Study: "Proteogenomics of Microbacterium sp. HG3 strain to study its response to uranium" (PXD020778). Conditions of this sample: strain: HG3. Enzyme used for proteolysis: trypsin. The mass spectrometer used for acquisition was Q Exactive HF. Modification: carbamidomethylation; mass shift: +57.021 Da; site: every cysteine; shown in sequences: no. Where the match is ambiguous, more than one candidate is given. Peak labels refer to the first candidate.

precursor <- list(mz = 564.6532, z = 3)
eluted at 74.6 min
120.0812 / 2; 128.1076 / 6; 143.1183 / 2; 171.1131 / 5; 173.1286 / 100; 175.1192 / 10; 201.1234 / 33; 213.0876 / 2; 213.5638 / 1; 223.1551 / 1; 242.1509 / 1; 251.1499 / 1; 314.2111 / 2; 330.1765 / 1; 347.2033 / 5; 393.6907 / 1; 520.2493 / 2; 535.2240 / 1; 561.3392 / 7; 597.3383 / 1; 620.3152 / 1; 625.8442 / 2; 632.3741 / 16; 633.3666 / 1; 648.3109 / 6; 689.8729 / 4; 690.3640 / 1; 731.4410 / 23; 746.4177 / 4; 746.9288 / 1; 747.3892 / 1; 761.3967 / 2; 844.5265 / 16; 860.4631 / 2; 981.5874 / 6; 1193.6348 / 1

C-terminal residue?
Arginine, R.

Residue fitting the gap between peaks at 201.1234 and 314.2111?
The gap amounts to 113.0877; the matching residue is leucine or isoleucine (L/I) at residue mass 113.0841.

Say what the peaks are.
175.1192 is y1, 347.2033 is y3, 561.3392 is y5, 632.3741 is y6, 731.4410 is y7, 844.5265 is y8, 981.5874 is y9, 597.3383 is y11^2, 625.8442 is y12^2, 689.8729 is y14^2, 746.4177 is y15^2, 201.1234 is b2, 314.2111 is b3, 330.1765 is y3-NH3, 173.1286 is a2, 143.1183 is internal LG-CO, 171.1131 is internal LG, 213.0876 is internal PD, 223.1551 is internal HL-CO, 242.1509 is internal LGA, 251.1499 is internal HL

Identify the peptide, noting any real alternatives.
SILGAGPDHLVATITAR [99%]

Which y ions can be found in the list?
y1, y3, y5, y6, y7, y8, y9, y11, y12, y14 and y15.